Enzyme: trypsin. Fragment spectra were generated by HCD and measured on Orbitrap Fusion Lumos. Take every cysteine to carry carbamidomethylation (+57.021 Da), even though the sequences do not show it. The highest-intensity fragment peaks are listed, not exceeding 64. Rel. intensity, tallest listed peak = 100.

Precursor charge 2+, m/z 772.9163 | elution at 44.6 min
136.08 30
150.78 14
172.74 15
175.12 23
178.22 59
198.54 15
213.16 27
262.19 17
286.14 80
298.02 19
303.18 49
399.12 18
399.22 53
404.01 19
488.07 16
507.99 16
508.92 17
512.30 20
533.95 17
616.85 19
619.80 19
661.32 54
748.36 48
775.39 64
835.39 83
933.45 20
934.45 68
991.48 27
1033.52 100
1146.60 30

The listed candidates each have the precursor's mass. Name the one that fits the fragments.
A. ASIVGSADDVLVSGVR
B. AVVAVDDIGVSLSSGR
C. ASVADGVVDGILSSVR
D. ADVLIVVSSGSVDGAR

Candidate D: ADVLIVVSSGSVDGAR. The matched b and y ions number 1 for A, 1 for B, 1 for C and 11 for D.

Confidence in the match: confident, 99%
Annotated peaks: y1 175.12 | int. VL 213.16 | b3 286.14 | y3 303.18 | b4 399.22 | b5 512.30 | y7 661.32 | y8 748.36 | y9 835.39 | y10 934.45 | y11 1033.52 | y12 1146.60